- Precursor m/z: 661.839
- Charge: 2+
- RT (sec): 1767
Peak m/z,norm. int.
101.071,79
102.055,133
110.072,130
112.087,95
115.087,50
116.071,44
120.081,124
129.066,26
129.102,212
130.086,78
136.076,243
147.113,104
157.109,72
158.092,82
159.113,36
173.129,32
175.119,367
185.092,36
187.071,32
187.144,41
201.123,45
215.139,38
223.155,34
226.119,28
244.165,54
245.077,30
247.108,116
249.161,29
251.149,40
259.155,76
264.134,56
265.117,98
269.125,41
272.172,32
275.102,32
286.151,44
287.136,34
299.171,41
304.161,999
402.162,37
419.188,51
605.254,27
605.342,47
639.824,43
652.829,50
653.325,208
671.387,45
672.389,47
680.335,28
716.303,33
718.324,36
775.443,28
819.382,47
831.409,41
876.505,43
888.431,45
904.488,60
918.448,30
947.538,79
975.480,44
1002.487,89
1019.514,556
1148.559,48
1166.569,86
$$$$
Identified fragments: 175.12: y1 +R, 304.16: y2 +E, 419.19: y3 +D, 605.25: y5 +GE, 819.38: y7 +TI, 918.45: y8 +V, 1166.57: y10 +FT, 605.34: b5, 775.44: b7 +IG, 904.49: b8 +E, 1019.51: b9 +D, 1148.56: b10 +E, 157.11: y1-H2O, 158.09: y1-NH3, 286.15: y2-H2O, 287.14: y2-NH3, 402.16: y3-NH3, 1002.49: b9-NH3, 652.83: parent-H2O 2+, 653.33: parent-NH3 2+, 173.13: internal TV-CO, 187.07: internal GE, 187.14: internal TI-CO, 201.12: internal TV, 215.14: internal TI, 245.08: internal ED, 102.06: imm E, 112.09: imm R-NH3, 120.08: imm F
Best hit: RFTVTIGEDER (65%); else RTFVTIGEDER (35%)

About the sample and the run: Species sampled: Homo sapiens. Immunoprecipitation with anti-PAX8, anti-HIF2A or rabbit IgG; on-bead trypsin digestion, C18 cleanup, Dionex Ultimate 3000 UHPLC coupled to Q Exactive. Experimental condition: material: cells; health: clear cell renal cell carcinoma; treatment: anti-HIF2A pull-down. Peptides were produced with trypsin as the protease. Fragment spectra were generated by HCD and measured on Q Exactive.